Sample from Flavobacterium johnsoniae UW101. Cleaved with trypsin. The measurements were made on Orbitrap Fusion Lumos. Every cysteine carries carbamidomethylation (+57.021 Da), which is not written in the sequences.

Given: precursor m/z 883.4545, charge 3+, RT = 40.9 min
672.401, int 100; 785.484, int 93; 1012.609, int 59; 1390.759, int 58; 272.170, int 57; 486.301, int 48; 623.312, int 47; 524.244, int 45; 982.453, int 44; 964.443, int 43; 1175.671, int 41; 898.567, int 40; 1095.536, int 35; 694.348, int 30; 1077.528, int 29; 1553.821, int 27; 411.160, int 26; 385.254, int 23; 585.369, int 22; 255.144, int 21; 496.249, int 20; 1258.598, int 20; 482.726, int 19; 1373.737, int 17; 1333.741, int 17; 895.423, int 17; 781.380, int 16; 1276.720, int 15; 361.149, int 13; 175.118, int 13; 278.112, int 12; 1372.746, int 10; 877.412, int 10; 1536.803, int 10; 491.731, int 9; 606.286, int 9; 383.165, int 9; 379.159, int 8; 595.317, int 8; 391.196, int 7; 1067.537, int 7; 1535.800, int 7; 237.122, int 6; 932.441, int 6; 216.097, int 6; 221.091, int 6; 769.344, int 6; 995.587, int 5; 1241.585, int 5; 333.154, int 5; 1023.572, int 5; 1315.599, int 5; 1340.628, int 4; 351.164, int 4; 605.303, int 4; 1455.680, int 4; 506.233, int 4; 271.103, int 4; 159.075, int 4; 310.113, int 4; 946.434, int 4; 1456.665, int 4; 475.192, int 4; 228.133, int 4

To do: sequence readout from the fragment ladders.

The precursor at m/z 883.4545, charge 3+, has a neutral mass of 2647.342 Da.

Reading from the C-terminal end, the y series starts at water plus a proton (19.018):
y1 175.118: +156.100 = R
y2 272.170: +97.052 = P
y3 385.254: +113.084 = L/I
y4 486.301: +101.047 = T
y5 585.369: +99.068 = V
y6 672.401: +87.032 = S
y7 785.484: +113.083 = L/I
y8 898.567: +113.083 = L/I
y9 1012.609: +114.042 = N
y10 1175.671: +163.062 = Y
y11 1276.720: +101.049 = T
y12 1333.741: +57.021 = G
y13 1390.759: +57.018 = G
y14 1553.821: +163.062 = Y
Difference between MH+ and the last y ion: 1094.53 = residues left unassigned

Start at 1.007 (a proton) and follow the b series from the N-terminus:
b2 159.075: +158.068 = a gap (could be A + S, or G + T, in either order)
b4 411.160: +252.085 = a gap (could be D + H, in either order)
b5 524.244: +113.084 = L/I
b6 623.312: +99.068 = V
b7 694.348: +71.036 = A
b8 781.380: +87.032 = S
b9 895.423: +114.043 = N
b10 982.453: +87.030 = S
b11 1095.536: +113.083 = L/I
b12 1258.598: +163.062 = Y

Sequence with mass gaps: (158.068 Da)(252.085 Da)LVASNSLYGGTYNLLSVTLPR. L = Leu or Ile.

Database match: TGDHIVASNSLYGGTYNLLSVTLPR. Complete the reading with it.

TG weighs 158.069, for the gap of 158.068.
DH weighs 252.086, for the gap of 252.085.
Total: 2647.361 Da calculated, 2647.342 Da from the precursor.

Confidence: very strong
Peak assignments:
mz,ion
672.401,y6
785.484,y7
1012.609,y9
1390.759,y13
272.170,y2
486.301,y4
623.312,b6
524.244,b5
982.453,b10
964.443,b10-H2O
1175.671,y10
898.567,y8
1095.536,b11
694.348,b7
1077.528,b11-H2O
1553.821,y14
411.160,b4
385.254,y3
585.369,y5
255.144,y2-NH3
496.249,a5
1258.598,b12
482.726,b10-H2O 2+
1373.737,y13-NH3
1333.741,y12
895.423,b9
781.380,b8
1276.720,y11
361.149,int(TYN-H2O)
175.118,y1
278.112,int(YN)
1372.746,y13-H2O
877.412,b9-H2O
1536.803,y14-NH3
491.731,b10 2+
383.165,a4
379.159,int(TYN)
595.317,a6
391.196,b8 2+
1067.537,a11
932.441,b18 2+
216.097,int(GGT)
221.091,int(YG)
995.587,y9-NH3
605.303,b6-H2O
1455.680,b15-H2O
506.233,b5-H2O
159.075,b2
310.113,int(GDH)
1456.665,b15-NH3
228.133,int(NL)